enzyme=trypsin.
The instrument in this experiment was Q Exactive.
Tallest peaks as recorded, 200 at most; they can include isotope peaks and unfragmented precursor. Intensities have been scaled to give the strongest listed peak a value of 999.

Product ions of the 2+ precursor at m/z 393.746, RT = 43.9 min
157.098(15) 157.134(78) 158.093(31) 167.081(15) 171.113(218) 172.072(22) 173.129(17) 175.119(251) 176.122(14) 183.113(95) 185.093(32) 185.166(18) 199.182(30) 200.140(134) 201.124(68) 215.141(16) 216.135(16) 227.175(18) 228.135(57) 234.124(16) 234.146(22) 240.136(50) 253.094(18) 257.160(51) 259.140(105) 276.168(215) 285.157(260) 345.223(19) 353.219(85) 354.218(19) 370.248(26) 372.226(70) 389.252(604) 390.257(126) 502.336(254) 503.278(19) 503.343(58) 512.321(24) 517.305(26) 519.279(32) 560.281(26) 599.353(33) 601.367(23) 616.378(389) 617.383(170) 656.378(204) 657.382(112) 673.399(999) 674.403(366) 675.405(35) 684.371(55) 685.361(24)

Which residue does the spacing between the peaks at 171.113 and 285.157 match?
The residue mass of asparagine (N) is 114.043, which matches the gap of 114.044.

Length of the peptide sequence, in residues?
A total of 7 residues.

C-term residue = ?
Arginine (R)

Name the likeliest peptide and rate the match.
LGNIITR - 99%

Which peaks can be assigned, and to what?
673.40: y6
389.25: y3
616.38: y5
674.40: y6 M+1
285.16: b3
502.34: y4
175.12: y1
171.11: b2
276.17: y2
656.38: y6-NH3
617.38: y5 M+1
200.14: internal NI-CO
390.26: y3 M+1
657.38: y6-NH3 M+1
259.14: y2-NH3
372.23: y3-NH3
503.34: y4 M+1
228.14: internal NI
257.16: a3
675.41: y6 M+2
599.35: y5-NH3
158.09: y1-NH3
199.18: internal II-CO
172.07: internal GN
227.18: internal II
215.14: internal IT
176.12: y1 M+1